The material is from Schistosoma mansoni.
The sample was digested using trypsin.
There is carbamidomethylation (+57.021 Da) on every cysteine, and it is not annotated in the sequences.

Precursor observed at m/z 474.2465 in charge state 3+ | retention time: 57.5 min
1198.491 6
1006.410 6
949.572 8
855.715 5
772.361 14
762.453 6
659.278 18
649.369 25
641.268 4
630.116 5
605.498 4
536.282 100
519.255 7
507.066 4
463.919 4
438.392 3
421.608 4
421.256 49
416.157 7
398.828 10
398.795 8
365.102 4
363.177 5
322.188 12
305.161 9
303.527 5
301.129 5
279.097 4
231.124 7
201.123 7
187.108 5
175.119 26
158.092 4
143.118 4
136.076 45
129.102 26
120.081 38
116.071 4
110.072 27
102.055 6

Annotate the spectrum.
y1 at 175.119, y2 at 322.188, y3 at 421.256, y4 at 536.282, y5 at 649.369, y6 at 762.453, b5 at 659.278, b6 at 772.361, y1-NH3 at 158.092, y2-NH3 at 305.161, y4-NH3 at 519.255, b3-H2O at 363.177, b5-H2O at 641.268, internal YD at 279.097, internal HY at 301.129, internal HYD at 416.157, immonium H at 110.072, immonium F at 120.081, immonium Y at 136.076

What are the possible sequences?
DKHYDLLDVFR
Match probability: 98%